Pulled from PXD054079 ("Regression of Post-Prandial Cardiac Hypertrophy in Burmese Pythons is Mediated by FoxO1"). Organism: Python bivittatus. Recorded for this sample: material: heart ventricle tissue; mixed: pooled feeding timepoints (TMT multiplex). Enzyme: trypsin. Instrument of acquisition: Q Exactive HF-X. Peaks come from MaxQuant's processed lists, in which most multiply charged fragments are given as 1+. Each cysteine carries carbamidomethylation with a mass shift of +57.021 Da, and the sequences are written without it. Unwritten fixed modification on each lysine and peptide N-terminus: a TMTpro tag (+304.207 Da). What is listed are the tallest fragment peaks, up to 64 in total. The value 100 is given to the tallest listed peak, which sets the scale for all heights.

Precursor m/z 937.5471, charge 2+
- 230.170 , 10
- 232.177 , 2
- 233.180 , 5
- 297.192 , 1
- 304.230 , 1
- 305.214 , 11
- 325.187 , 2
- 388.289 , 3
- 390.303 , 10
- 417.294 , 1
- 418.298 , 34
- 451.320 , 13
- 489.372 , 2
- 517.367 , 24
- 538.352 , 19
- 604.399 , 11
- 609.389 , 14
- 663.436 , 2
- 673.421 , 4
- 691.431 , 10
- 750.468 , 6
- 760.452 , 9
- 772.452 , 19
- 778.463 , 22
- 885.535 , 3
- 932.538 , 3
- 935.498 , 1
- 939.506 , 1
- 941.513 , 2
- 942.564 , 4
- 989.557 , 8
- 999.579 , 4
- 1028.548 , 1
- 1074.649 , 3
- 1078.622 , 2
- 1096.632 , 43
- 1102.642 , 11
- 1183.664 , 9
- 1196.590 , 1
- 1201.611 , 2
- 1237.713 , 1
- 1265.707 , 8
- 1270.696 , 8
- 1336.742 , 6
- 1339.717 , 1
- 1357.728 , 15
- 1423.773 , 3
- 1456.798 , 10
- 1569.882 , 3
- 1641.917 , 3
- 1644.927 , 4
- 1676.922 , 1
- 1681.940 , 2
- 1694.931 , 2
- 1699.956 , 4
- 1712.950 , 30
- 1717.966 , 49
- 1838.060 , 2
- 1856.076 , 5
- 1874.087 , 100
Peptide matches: {"LVSSSPGGIYASK": 0.99}
Mods: only the fixed ones | Theoretical neutral mass: 1873.0806 Da | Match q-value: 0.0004 | Organism: Python bivittatus | Measured neutral mass: 1873.080 Da
Identified fragments: 305.214 intact tag; 325.187 int PGGI; 390.303 a1; 418.298 b1; 451.320 y1; 489.372 a2; 517.367 b2; 538.352 y2; 604.399 b3; 609.389 y3; 663.436 a4; 673.421 b4-H2O; 691.431 b4; 750.468 a5; 760.452 b5-H2O; 772.452 y4; 778.463 b5; 885.535 y5; 932.538 b7; 942.564 y6; 989.557 b8; 999.579 y7; 1074.649 a9; 1078.622 y8-H2O; 1096.632 y8; 1102.642 b9; 1183.664 y9; 1237.713 a10; 1265.707 b10; 1270.696 y10; 1336.742 b11; 1339.717 y11-H2O; 1357.728 y11; 1423.773 b12; 1456.798 y12; 1874.087 precursor